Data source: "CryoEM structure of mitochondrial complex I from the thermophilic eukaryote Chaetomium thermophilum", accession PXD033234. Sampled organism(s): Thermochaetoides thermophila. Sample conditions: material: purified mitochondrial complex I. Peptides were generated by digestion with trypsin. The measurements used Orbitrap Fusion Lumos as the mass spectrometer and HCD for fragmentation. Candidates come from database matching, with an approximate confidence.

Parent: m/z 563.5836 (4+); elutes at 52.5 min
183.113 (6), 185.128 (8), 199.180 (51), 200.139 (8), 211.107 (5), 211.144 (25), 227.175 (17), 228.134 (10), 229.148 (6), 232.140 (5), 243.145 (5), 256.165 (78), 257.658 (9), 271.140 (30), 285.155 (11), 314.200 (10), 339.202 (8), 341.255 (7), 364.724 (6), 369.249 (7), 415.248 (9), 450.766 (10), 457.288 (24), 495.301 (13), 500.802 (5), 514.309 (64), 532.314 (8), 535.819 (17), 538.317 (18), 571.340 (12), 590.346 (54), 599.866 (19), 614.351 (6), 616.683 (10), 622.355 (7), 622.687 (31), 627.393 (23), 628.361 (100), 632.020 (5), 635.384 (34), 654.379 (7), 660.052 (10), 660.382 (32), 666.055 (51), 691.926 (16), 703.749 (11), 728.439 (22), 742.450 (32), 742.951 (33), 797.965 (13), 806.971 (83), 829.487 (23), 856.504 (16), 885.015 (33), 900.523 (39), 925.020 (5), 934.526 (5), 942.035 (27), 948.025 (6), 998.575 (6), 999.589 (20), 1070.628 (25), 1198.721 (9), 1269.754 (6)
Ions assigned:
m/z 232.140: y2 +GR
m/z 457.288: y4 +PK
m/z 229.148: y4 2+
m/z 514.309: y5 +G
m/z 257.658: y5 2+
m/z 627.393: y6 +L
m/z 314.200: y6 2+
m/z 728.439: y7 +T
m/z 364.724: y7 2+
m/z 829.487: y8 +T
m/z 415.248: y8 2+
m/z 900.523: y9 +A
m/z 450.766: y9 2+
m/z 999.589: y10 +V
m/z 1070.628: y11 +A
m/z 535.819: y11 2+
m/z 1198.721: y12 +K
m/z 599.866: y12 2+
m/z 1269.754: y13 +A
m/z 635.384: y13 2+
m/z 691.926: y14 2+ +L
m/z 742.450: y15 2+ +T
m/z 495.301: y15 3+
m/z 806.971: y16 2+ +E
m/z 538.317: y16 3+
m/z 856.504: y17 2+ +V
m/z 571.340: y17 3+
m/z 885.015: y18 2+ +G
m/z 590.346: y18 3+
m/z 942.035: y19 2+ +N
m/z 628.361: y19 3+
m/z 998.575: y20 2+ +L
m/z 666.055: y20 3+
m/z 703.749: y21 3+ +L
m/z 256.165: b3 +AAL
m/z 369.249: b4 +L
m/z 797.965: y16-H2O 2+
m/z 622.355: b7-NH3
m/z 341.255: a4
m/z 185.128: int(AL)
m/z 199.180: int(LL-CO)
m/z 200.139: int(AK)
m/z 227.175: int(LL)
m/z 228.134: int(LN)
m/z 271.140: int(NGV)
m/z 285.155: int(LNG)
m/z 742.951: y15 2+ M+1
First choice: AALLNGVETLAKAVATTLGPKGR
Reliability: confident, 99%
Lower-ranked matches: n/a
Modified residues: none; Molecular formula: C99H175N29O30; Calculated mass: 2250.3060 Da; Share of listed intensity explained: 86%; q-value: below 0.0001; Species: Chaetomium thermophilum; Order taken from the database: P20-K21, G22-R23